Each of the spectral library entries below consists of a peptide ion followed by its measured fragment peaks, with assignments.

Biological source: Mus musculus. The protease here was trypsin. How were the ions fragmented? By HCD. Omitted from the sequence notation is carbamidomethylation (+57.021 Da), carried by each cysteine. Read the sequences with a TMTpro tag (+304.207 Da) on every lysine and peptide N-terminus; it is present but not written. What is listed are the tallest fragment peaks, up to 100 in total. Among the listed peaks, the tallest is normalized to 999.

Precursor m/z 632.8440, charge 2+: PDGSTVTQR
m/z 122.617 int 29
m/z 122.725 int 11
m/z 122.728 int 31
m/z 123.062 int 13
m/z 123.174 int 13
m/z 123.286 int 27
m/z 123.396 int 18
m/z 137.238 int 11
m/z 154.097 int 22
m/z 158.093 int 37 annotation y(1)-NH3
m/z 158.213 int 14
m/z 175.119 int 296 annotation y(1)
m/z 175.125 int 20
m/z 178.166 int 14
m/z 179.170 int 18
m/z 230.113 int 33
m/z 230.170 int 96
m/z 232.177 int 30
m/z 233.179 int 49
m/z 248.194 int 12
m/z 268.141 int 32
m/z 269.125 int 16
m/z 286.150 int 58 annotation y(2)-NH3
m/z 303.178 int 29 annotation y(2)
m/z 305.214 int 84 annotation intact tag
m/z 326.145 int 14
m/z 363.691 int 17
m/z 369.188 int 11
m/z 370.172 int 44
m/z 387.198 int 81 annotation y(3)-NH3
m/z 388.289 int 10
m/z 404.225 int 37 annotation y(3)
m/z 422.231 int 33
m/z 433.273 int 12
m/z 451.320 int 19
m/z 460.252 int 11
m/z 472.754 int 21
m/z 481.759 int 19
m/z 503.294 int 11 annotation y(4)
m/z 517.294 int 321 annotation b(2)
m/z 520.306 int 36
m/z 574.317 int 28 annotation b(3)
m/z 601.826 int 16
m/z 604.341 int 25 annotation y(5)
m/z 605.393 int 31
m/z 610.831 int 93
m/z 617.839 int 18
m/z 623.839 int 153 annotation p-H2O²⁺
m/z 649.935 int 11
m/z 661.347 int 53 annotation b(4)
m/z 678.818 int 11
m/z 691.372 int 33 annotation y(6)
m/z 704.368 int 28
m/z 718.367 int 17
m/z 728.336 int 20
m/z 730.385 int 35 annotation y(7)-H2O
m/z 734.404 int 18 annotation a(5)
m/z 744.384 int 66 annotation b(5)-H2O
m/z 748.394 int 999 annotation y(7)
m/z 762.395 int 164 annotation b(5)
m/z 833.470 int 27 annotation a(6)
m/z 843.453 int 41 annotation b(6)-H2O
m/z 861.463 int 161 annotation b(6)
m/z 863.422 int 61 annotation y(8)
m/z 918.483 int 15
m/z 943.447 int 13
m/z 944.499 int 42 annotation b(7)-H2O
m/z 960.475 int 133
m/z 962.511 int 97 annotation b(7)
m/z 995.458 int 13
m/z 1014.488 int 20
m/z 1017.497 int 19
m/z 1031.513 int 20
m/z 1032.509 int 72
m/z 1035.515 int 122
m/z 1043.507 int 12
m/z 1059.522 int 23
m/z 1065.536 int 38
m/z 1072.556 int 37 annotation b(8)-H2O
m/z 1083.539 int 12
m/z 1085.524 int 33
m/z 1086.520 int 108
m/z 1088.538 int 16
m/z 1089.526 int 65
m/z 1090.563 int 61 annotation b(8)
m/z 1091.537 int 61
m/z 1102.547 int 202
m/z 1103.544 int 635
m/z 1104.544 int 844
m/z 1107.554 int 385
m/z 1108.559 int 452
m/z 1109.562 int 705
m/z 1130.540 int 18
m/z 1132.537 int 23
m/z 1133.543 int 43
m/z 1136.549 int 25
m/z 1137.557 int 30
m/z 1271.132 int 11
Probability correct: 0.99